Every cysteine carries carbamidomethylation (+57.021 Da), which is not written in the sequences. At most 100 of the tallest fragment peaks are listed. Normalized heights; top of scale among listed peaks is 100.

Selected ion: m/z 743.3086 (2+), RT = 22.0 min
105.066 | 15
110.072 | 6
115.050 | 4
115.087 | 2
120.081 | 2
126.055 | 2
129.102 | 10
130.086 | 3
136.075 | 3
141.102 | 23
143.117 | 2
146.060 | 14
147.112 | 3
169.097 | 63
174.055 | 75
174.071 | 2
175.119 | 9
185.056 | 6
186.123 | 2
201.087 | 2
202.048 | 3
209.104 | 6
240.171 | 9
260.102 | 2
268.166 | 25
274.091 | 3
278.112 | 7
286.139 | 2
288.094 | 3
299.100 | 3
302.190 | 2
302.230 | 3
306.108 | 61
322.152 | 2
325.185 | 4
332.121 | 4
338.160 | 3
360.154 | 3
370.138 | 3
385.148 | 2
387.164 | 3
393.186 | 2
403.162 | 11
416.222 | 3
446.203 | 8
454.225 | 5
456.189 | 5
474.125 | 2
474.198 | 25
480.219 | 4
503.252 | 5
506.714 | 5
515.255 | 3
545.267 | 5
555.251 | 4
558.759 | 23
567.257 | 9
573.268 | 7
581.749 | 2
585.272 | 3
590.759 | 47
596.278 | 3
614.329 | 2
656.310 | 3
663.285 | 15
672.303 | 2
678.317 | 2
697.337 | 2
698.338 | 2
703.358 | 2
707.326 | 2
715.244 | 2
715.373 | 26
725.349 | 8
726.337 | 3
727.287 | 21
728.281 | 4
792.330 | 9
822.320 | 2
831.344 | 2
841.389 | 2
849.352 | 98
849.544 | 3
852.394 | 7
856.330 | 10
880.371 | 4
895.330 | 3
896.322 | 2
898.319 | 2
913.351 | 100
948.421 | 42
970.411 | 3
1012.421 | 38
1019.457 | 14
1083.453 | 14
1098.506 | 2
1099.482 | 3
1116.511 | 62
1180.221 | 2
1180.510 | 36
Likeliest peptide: SW(diox)PAVGECSSAM(ox)R (fairly high, 90%)
Molecular formula: C59H92N18O23S2
Theoretical neutral mass: 1484.6024 Da
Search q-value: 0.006
Observed mass: 1484.603 Da
Explained peaks: 913.351 y8+, 849.352 y8-CH4SO+, 1116.511 y11-CH4SO+, 306.108 b2+, 590.759 y11++, 948.421 y9-CH4SO+, 1012.421 y9+, 1180.510 y11+, 268.166 PAV internal, 474.198 b4+, 558.759 y11-CH4SO++, 727.287 y6+, 663.285 y6-CH4SO+, 1019.457 y10-CH4SO+, 1083.453 y10+, 403.162 b3+, 856.330 y7+, 792.330 y7-CH4SO+, 567.257 y5+, 175.119 y1+, 446.203 a4+, 573.268 b5+, 278.112 a2+, 456.189 b4-H2O+, 506.714 y9++, 480.219 y4+, 325.185 PAVG internal, 288.094 b2-H2O+, 387.164 W(diox)PA internal, 322.152 y2+, 385.148 b3-H2O+, 896.322 y8-NH3+, 581.749 y11-H2O++, 286.139 VGE internal

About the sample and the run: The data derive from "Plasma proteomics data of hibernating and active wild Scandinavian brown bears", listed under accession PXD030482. Species sampled: Ursus arctos arctos. Sample details: material: blood plasma (EDTA); extract: 50K MWCO filter permeate. Proteins were cut into peptides with trypsin. Mass spectrometer Q Exactive HF, fragmentation HCD.